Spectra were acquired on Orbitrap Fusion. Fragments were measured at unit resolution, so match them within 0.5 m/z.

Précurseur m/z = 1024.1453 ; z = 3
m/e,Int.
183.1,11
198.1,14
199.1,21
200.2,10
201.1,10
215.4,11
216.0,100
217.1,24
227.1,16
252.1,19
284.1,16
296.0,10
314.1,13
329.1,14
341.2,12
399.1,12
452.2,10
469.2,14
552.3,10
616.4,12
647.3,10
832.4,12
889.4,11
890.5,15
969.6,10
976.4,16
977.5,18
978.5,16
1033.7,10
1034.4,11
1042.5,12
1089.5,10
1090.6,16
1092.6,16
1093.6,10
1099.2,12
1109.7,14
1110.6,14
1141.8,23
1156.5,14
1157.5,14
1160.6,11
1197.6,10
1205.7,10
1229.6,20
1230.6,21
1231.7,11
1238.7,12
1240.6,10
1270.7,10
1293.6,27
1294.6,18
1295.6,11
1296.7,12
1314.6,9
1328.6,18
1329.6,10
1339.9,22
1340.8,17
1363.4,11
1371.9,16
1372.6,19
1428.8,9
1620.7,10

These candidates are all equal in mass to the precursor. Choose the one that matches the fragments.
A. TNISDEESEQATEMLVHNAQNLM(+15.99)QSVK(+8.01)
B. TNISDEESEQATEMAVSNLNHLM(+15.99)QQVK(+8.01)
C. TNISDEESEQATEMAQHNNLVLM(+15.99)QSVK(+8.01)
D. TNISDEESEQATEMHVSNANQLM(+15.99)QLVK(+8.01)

A, that is, TNISDEESEQATEMLVHNAQNLM(+15.99)QSVK(+8.01).

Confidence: 99%
Peak identities: y3 at 341.2 | y4 at 469.2 | y5 at 616.4 | y9 at 1042.5 | y10 at 1156.5 | y11 at 1293.6 | y11++ at 647.3 | y17++ at 969.6 | y18++ at 1033.7 | y20++ at 1141.8 | y22++ at 1270.7 | y23++ at 1328.6 | y24++ at 1371.9 | b2 at 216.0 | b3 at 329.1 | b16++ at 889.4 | y4-NH3 at 452.2 | b2-H2O at 198.1 | b4-NH3 at 399.1 | y11 M+1 at 1294.6